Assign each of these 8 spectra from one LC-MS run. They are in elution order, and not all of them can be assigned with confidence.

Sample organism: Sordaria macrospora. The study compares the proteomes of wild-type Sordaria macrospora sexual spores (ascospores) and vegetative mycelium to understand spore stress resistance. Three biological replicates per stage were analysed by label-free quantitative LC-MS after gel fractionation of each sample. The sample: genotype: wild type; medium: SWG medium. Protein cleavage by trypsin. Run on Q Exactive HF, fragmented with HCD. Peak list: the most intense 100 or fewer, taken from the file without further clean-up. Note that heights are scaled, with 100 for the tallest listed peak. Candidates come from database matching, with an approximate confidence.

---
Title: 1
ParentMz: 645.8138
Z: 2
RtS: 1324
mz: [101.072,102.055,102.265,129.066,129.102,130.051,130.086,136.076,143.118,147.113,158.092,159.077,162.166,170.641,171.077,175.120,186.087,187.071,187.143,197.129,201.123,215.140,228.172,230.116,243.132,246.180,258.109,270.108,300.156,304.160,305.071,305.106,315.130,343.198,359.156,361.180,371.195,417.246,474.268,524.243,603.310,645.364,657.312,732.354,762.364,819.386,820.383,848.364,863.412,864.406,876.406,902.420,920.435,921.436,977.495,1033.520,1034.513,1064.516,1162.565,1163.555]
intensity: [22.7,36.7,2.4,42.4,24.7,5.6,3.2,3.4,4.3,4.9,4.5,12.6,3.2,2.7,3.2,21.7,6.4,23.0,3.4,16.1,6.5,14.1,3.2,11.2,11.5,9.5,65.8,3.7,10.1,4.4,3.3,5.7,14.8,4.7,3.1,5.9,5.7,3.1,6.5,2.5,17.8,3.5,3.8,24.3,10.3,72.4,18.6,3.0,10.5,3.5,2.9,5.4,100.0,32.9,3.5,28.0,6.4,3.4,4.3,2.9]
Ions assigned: 175.12 (y1+ +R); 361.18 (y2+ +E[+57.0215]); 474.27 (y3+ +L); 603.31 (y4+ +E); 732.35 (y5+ +E); 819.39 (y6+ +S); 920.44 (y7+ +T); 1033.52 (y8+ +L); 1162.57 (y9+ +E); 129.07 (b2+ +AG); 258.11 (b3+ +E); 371.20 (b4+ +L); 158.09 (y1-NH3+); 902.42 (y7-H2O+); 101.07 (a2+); 230.12 (a3+); 343.20 (a4+); 159.08 (int(GE-CO)); 187.07 (int(GE)); 187.14 (int(LT-CO)); 197.13 (int(LT-H2O)); 215.14 (int(LT)); 243.13 (int(EL)); 300.16 (int(LE[+57.0215])); 102.06 (immonium E); 820.38 (y6+ isotope); 921.44 (y7+ isotope)
Putative peptide: AGELTSEELE[+57.0215]R
Conf.: 0.50
Alternatives: AGELTSEE[+57.0215]LER (0.25); something else (0.25)

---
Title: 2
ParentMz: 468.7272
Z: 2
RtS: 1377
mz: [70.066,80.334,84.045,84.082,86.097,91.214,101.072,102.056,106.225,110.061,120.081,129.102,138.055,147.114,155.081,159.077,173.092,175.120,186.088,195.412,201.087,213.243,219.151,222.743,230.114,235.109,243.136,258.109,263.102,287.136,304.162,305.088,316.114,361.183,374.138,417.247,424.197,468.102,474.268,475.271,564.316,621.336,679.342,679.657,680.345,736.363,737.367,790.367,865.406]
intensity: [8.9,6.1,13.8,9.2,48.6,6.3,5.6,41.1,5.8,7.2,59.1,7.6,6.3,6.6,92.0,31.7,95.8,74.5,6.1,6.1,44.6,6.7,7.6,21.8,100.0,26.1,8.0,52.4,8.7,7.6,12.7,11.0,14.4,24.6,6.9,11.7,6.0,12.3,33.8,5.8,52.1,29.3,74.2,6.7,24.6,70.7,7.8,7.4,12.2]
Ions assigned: 175.12 (y1+ +R); 361.18 (y2+ +E[+57.0215]); 474.27 (y3+ +L); 621.34 (y4+ +F); 736.36 (y5+ +D); 865.41 (y6+ +E); 201.09 (b2+ +AE); 316.11 (b3+ +D); 424.20 (y6-H2O++); 173.09 (a2+); 235.11 (int(DF-CO)); 263.10 (int(DF)); 84.05 (immonium E-H2O); 86.10 (immonium L/I); 102.06 (immonium E); 120.08 (immonium F); 475.27 (y3+ isotope); 737.37 (y5+ isotope)
Putative peptide: AEDFLE[+57.0215]R
Conf.: 0.50
Alternatives: AE[+57.0215]DFLER (0.05); AED[+57.0215]FLER (0.05); something else (0.40)

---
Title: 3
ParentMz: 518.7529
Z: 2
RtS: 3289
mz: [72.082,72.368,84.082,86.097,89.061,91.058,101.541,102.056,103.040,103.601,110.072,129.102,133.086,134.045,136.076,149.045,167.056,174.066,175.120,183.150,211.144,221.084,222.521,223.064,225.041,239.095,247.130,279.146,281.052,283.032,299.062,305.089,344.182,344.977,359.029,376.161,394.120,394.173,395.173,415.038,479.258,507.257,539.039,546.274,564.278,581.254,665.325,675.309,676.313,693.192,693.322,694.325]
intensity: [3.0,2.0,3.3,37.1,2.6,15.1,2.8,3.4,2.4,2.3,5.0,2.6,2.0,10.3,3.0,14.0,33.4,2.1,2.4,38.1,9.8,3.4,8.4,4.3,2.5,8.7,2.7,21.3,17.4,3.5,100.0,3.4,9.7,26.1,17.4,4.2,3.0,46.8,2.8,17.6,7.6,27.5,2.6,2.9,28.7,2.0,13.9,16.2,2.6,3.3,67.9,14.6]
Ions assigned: 134.05 (y1+ +D); 247.13 (y2+ +I); 344.18 (y3+ +P); 279.15 (b2+ +[+27.9949]-LH); 394.17 (b3+ +D); 507.26 (b4+ +L); 564.28 (b5+ +G); 693.32 (b6+ +E); 376.16 (b3-H2O+); 546.27 (b5-H2O+); 675.31 (b6-H2O+); 665.33 (a6+); 183.15 (int(PI-CO)); 211.14 (int(PI)); 86.10 (immonium L/I); 102.06 (immonium E); 110.07 (immonium H); 395.17 (b3+ isotope); 676.31 (b6-H2O+ isotope); 694.33 (b6+ isotope)
Putative peptide: [+27.9949]-LHDLGEPID
Conf.: 0.90
Calculated mass: 1035.4873 Da

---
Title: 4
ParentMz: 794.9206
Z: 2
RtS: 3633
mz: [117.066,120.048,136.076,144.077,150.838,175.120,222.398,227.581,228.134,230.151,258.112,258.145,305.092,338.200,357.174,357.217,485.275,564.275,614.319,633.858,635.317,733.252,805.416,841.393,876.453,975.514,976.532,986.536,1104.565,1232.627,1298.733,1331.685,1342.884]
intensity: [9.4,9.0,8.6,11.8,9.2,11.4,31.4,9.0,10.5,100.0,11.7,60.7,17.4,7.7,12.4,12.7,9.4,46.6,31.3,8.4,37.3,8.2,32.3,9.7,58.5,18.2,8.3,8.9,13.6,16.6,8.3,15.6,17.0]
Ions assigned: 175.12 (y1+ +R); 564.28 (y4+ +PYE); 635.32 (y5+ +A); 805.42 (y7+ +GL); 876.45 (y8+ +A); 975.51 (y9+ +V); 1104.57 (y10+ +E); 1232.63 (y11+ +Q); 1331.69 (y12+ +V); 258.15 (b2+ +[+57.0215]-SI); 357.22 (b3+ +V); 485.28 (b4+ +Q); 614.32 (b5+ +E); 117.07 (a1+); 230.15 (a2+); 228.13 (int(VQ)); 357.17 (int(VQE)); 136.08 (immonium Y)
Putative peptide: [+57.0215]-SIVQEVAGLAPYER
Conf.: 0.70
Alternatives: something else (0.30)

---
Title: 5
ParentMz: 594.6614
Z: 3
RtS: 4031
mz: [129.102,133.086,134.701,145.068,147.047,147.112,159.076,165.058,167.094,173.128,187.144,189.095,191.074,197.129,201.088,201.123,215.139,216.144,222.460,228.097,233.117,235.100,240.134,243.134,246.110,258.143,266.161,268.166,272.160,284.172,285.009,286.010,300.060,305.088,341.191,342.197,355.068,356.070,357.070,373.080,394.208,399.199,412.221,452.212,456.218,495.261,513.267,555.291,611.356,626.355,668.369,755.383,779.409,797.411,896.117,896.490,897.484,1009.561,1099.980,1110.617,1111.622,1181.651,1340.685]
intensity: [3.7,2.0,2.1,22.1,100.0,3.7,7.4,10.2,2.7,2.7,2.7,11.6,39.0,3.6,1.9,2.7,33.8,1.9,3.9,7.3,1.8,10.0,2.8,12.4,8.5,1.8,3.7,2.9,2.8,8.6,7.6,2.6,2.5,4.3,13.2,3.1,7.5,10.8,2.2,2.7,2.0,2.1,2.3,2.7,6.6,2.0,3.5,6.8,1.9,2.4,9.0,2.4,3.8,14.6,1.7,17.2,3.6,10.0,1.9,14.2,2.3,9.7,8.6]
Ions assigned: 147.11 (y1+ +K); 284.17 (y2+ +H); 456.22 (y3+ +D[+57.0215]); 555.29 (y4+ +V); 668.37 (y5+ +I); 797.41 (y6+ +E); 896.49 (y7+ +V); 1009.56 (y8+ +I); 1110.62 (y9+ +T); 1181.65 (y10+ +A); 243.13 (b2+ +LE); 129.10 (y1-H2O+); 266.16 (y2-H2O+); 779.41 (y6-H2O+); 755.38 (b8-H2O+); 215.14 (a2+); 228.10 (int(TGS-H2O)); 240.13 (int(GSL-H2O)); 246.11 (int(TGS)); 258.14 (int(GSL)); 272.16 (int(SLA)); 216.14 (a2+ isotope); 1111.62 (y9+ isotope)
Putative peptide: LETGSLATIVEIVD[+57.0215]HK
Conf.: 0.55
Alternatives: LETGSLATIVEIVDH[+57.0215]K (0.20); something else (0.25)

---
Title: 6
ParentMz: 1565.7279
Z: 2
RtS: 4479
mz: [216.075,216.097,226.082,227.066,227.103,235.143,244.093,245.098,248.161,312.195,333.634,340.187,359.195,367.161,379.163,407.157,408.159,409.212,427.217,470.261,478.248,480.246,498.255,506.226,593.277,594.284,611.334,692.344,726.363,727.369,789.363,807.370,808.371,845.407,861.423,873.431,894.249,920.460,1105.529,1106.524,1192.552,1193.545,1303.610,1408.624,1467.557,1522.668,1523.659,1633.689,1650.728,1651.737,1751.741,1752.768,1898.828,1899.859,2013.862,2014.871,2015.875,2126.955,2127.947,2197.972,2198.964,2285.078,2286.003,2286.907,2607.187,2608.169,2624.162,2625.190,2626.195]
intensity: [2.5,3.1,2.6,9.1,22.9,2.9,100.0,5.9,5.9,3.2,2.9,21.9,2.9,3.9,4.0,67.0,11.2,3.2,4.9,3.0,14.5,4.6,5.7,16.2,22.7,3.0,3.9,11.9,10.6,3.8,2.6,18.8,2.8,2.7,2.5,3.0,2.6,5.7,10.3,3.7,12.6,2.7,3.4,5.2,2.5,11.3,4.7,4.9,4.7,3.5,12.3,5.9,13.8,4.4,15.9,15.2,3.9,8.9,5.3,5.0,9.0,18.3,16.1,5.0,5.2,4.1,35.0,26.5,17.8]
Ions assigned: 248.16 (y2+ +TK); 478.25 (y4+ +TE); 593.28 (y5+ +D); 692.34 (y6+ +V); 807.37 (y7+ +D); 920.46 (y8+ +L); 1105.53 (y10+ +GQ); 1192.55 (y11+ +S); 1408.62 (y13+ +SE); 1522.67 (y14+ +N); 1650.73 (y15+ +Q); 1898.83 (y17+ +FT); 2013.86 (y18+ +D); 2126.96 (y19+ +L); 2197.97 (y20+ +A); 2285.08 (y21+ +S); 2624.16 (y24+ +PEI); 244.09 (b2+ +DQ); 407.16 (b3+ +Y); 506.23 (b4+ +V); 845.41 (b7+ +PEI); 359.20 (y3-H2O+); 789.36 (y7-H2O+); 1303.61 (y12-H2O+); 1633.69 (y15-NH3+); 2607.19 (y24-NH3+); 226.08 (b2-H2O+); 227.07 (b2-NH3+); 216.10 (a2+); 379.16 (a3+); 227.10 (int(PE)); 340.19 (int(PEI)); 427.22 (int(PEIS)); 498.26 (int(PEISA)); 611.33 (int(PEISAL)); 245.10 (b2+ isotope); 408.16 (b3+ isotope); 594.28 (y5+ isotope); 808.37 (y7+ isotope); 1106.52 (y10+ isotope); 1193.55 (y11+ isotope); 1523.66 (y14+ isotope); 1651.74 (y15+ isotope); 2014.87 (y18+ isotope); 2015.88 (y18+ 2nd isotope); 2127.95 (y19+ isotope); 2198.96 (y20+ isotope); 2608.17 (y24-NH3+ isotope)
Putative peptide: DQYVPEISALDFTQNSESGQLDVDTETK picked at isotope +1
Conf.: 0.98
Calculated mass: 3128.4310 Da

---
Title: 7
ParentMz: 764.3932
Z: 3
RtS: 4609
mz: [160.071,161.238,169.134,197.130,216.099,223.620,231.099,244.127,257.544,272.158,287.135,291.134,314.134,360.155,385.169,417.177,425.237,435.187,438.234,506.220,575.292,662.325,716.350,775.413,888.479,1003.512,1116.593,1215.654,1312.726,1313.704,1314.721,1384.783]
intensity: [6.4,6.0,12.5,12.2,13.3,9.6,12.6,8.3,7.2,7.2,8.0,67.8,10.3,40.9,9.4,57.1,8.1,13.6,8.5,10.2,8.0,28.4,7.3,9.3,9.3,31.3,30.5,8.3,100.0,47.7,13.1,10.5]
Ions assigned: 438.23 (y4+); 575.29 (y5+ +H); 662.33 (y6+ +S); 775.41 (y7+ +L); 888.48 (y8+ +L); 1003.51 (y9+ +D); 1116.59 (y10+ +I); 1215.65 (y11+ +V); 1312.73 (y12+ +P); 291.13 (b2+ +[+27.9949]-YV); 435.19 (b4+ +SG); 506.22 (b5+ +A); 360.16 (b3-H2O+); 417.18 (b4-H2O+); 169.13 (int(PV-CO)); 197.13 (int(PV)); 216.10 (int(SGA)); 231.10 (int(TE)); 244.13 (int(VSG)); 287.14 (int(SGAA)); 425.24 (int(PVID))
Putative peptide: [+27.9949]-YVSGAATETAPVIDLLSHGYAK
Conf.: 0.90
Calculated mass: 2290.1481 Da

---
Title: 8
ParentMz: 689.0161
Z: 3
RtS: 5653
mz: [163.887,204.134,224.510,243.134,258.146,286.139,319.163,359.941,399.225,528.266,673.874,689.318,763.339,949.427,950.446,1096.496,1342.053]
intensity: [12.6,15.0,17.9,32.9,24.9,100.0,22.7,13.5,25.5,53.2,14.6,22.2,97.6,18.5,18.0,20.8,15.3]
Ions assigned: 204.13 (y2+ +GK); 319.16 (y3+ +D); 763.34 (y7+); 949.43 (y9+ +SV); 1096.50 (y10+ +F); 286.14 (b3+ +[+27.9949]-GTV); 399.23 (b4+ +L); 528.27 (b5+ +E); 258.15 (a3+); 243.13 (int(LE))
Putative peptide: [+27.9949]-GTVLEVLGTAFSVGC[+57.0215]QVDGK
Conf.: 0.40
Alternatives: something else (0.60)